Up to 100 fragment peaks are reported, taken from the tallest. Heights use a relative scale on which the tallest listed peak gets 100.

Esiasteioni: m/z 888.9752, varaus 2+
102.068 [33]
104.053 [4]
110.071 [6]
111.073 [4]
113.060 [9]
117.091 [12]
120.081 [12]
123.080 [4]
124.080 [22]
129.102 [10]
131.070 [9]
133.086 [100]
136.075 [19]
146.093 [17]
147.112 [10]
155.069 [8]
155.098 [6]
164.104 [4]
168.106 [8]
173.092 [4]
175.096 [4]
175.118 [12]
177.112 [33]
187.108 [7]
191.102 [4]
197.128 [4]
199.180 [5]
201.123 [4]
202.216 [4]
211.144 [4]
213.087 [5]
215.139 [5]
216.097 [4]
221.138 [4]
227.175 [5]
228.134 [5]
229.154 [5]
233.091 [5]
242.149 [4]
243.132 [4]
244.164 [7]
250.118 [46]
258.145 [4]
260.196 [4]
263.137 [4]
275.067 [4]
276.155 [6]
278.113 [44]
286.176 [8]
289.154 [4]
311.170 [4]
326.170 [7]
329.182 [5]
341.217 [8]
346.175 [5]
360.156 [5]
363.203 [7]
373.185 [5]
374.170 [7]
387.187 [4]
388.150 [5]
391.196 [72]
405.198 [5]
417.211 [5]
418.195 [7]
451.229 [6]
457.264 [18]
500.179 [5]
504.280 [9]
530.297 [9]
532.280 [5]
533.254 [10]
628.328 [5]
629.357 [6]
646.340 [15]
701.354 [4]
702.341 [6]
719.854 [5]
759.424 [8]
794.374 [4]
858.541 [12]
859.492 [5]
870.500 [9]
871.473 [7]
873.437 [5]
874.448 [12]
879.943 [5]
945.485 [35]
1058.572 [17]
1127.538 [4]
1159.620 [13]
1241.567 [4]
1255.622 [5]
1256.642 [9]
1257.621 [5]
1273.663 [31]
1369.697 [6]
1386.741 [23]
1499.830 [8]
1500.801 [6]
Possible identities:
* NYLLNTIADILQEEK - 0.99
Molecular formula: C79H129N19O27
Calculated mass: 1775.9305 Da
Intensity explained: 48%
Bonds covered: 13 of 14
Protein's organism: Homo sapiens
Peptide ends: one end was not made by the enzyme
Order not fixed by the main ion series: N1-Y2
Fragment ions: b3 (391.196), a2 (250.118), b2 (278.113), y8 (945.485), y11 (1273.663), y12 (1386.741), imm Y (136.075), y9 (1058.572), y5 (646.340), y10 (1159.620), y7 (874.448), y1 (147.112), y4 (533.254), y1-H2O (129.102), b4 (504.280), y11-NH3 (1256.642), internal-TIA (286.176), y6 (759.424), internal-LLN (341.217), y13 (1499.830), a3 (363.203), b3-NH3 (374.170), y2 (276.155), b6-NH3 (702.341), internal-LNT (329.182), internal-LN (228.134), y3 (405.198), internal-TI (215.139), b3-H2O (373.185), internal-LL-CO (199.180), y5-H2O (628.328), internal-LL (227.175), internal-TI-H2O (197.128), internal-NT (216.097), y3-H2O (387.187), internal-LNT-H2O (311.170), b6-H2O (701.354), y2-H2O (258.145), internal-LQ (242.149)

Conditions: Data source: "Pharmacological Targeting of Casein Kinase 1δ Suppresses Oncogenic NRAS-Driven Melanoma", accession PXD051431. Species sampled: Homo sapiens. Experimental condition: material: cells; treatment: bait: FLAG-S-USP46; extract: tandem affinity purification (anti-FLAG then S-protein). The proteins underwent trypsin digestion. Measured on Q Exactive (HCD).